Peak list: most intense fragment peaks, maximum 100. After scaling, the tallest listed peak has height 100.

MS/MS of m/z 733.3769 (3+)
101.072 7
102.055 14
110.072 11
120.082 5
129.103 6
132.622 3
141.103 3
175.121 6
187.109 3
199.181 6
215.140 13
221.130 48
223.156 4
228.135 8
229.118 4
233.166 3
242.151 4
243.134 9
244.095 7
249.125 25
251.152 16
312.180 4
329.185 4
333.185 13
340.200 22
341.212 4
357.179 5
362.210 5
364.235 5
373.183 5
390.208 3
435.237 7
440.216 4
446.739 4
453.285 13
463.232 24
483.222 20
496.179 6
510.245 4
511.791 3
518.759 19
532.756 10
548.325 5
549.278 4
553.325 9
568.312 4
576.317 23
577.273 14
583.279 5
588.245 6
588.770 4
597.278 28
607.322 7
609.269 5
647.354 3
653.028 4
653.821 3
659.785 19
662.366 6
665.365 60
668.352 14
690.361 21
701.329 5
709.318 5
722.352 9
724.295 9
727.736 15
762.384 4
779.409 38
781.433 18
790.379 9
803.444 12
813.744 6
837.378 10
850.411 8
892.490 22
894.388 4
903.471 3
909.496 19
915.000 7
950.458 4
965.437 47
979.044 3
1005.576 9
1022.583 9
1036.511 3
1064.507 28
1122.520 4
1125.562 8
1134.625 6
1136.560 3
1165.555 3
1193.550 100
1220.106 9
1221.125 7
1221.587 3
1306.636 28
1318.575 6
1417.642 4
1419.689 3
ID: AGDIIHDQDVEILNPDLHIA [0.99]
Mods: none; Molecular formula: C96H152N26O33; Calculated monoisotopic mass: 2197.1015 Da; Mass error: +3.3 ppm; Bond coverage: 14 of 19; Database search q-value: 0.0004; Source protein: DNA-directed RNA polymerase subunit alpha (rpoA, A0A1M6GAI9); Specificity: one end was not made by the enzyme; Order not fixed by the main ion series: A1-D3, I5-H6, H18-A20
Explained peaks:
* 1193.550 = b11
* 665.365 = y6
* 965.437 = b9
* 779.409 = y7
* 1064.507 = b10
* 1306.636 = b12
* 597.278 = b11++
* 463.232 = PDLH internal
* 576.317 = PDLHI internal
* 340.200 = y3
* 892.490 = y8
* 483.222 = b9++
* 251.152 = IH internal
* 102.055 = E immonium
* 215.140 = EI-CO internal
* 333.185 = y6++
* 453.285 = y4
* 110.072 = H immonium
* 532.756 = b10++
* 243.134 = EI internal
* 1005.576 = y9
* 722.352 = b7
* 228.135 = LN internal
* 850.411 = b8
* 244.095 = b3
* 101.072 = a2
* 607.322 = b6
* 1134.625 = y10
* 496.179 = HDQD internal
* 357.179 = b4
* 364.235 = IIH internal
* 329.185 = a4
* 762.384 = y7-NH3
* 440.216 = LNPD internal
* 229.118 = DI internal
* 223.156 = IH-CO internal
* 568.312 = y5
* 588.770 = b11-NH3++
* 647.354 = y6-H2O
* 653.821 = b12++
* 390.208 = y7++
* 1036.511 = a10
* 1165.555 = a11

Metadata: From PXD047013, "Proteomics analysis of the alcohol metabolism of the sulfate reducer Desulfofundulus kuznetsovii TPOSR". The biological source of the sample is Desulfofundulus sp. TPOSR. Protease for the digest: trypsin. Which instrument and fragmentation? Orbitrap Exploris 480 and HCD.